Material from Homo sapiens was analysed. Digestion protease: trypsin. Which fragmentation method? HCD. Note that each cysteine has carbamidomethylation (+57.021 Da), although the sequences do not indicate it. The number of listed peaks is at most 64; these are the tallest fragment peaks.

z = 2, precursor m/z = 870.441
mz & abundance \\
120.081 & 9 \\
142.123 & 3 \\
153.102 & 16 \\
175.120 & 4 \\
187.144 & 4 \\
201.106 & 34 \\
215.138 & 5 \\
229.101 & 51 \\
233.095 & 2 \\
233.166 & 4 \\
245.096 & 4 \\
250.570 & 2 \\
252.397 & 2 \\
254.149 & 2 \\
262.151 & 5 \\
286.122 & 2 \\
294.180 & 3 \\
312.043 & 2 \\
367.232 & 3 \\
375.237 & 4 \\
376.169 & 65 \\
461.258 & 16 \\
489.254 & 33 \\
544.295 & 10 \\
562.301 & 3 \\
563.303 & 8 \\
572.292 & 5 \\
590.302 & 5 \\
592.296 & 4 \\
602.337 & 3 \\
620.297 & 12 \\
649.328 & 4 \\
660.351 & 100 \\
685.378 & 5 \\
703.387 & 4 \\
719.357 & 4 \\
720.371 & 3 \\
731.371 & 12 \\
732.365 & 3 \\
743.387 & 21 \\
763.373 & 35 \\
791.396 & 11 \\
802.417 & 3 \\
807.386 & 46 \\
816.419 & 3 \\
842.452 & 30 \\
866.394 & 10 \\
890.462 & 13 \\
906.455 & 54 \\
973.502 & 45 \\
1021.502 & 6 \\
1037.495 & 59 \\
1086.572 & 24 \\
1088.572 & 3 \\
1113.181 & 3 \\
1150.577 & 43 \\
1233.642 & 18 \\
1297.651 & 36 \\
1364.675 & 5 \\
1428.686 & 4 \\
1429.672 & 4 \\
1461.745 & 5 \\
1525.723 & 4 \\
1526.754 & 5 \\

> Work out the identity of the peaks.
175.120: y1 +R, 262.151: y2 +S, 375.237: y3 +I, 563.303: y5 +GM, 660.351: y6 +P, 807.386: y7 +M(ox), 906.455: y8 +V, 1037.495: y9 +M, 1150.577: y10 +L, 1297.651: y11 +F, 649.328: y11^2, 1428.686: y12 +M, 763.373: y13^2 +P, 215.138: b2 +LT, 590.302: b5 +PMF, 703.387: b6 +L, 489.254: y4-NH3, 743.387: y7-CH4SO, 842.452: y8-CH4SO, 973.502: y9-CH4SO, 1233.642: y11-CH4SO, 1461.745: y13-CH4SO, 731.371: y13-CH4SO^2, 294.180: b3-H2O, 572.292: b5-H2O, 685.378: b6-H2O, 816.419: b7-H2O, 187.144: a2, 201.106: int PM-CO, 229.101: int PM, 245.096: int M(ox)P, 286.122: int PGM, 376.169: int PMF, 620.297: int PMFLM, 120.081: immonium F

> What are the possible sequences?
{"LTPMFLMVM(ox)PGMISR": "99%"}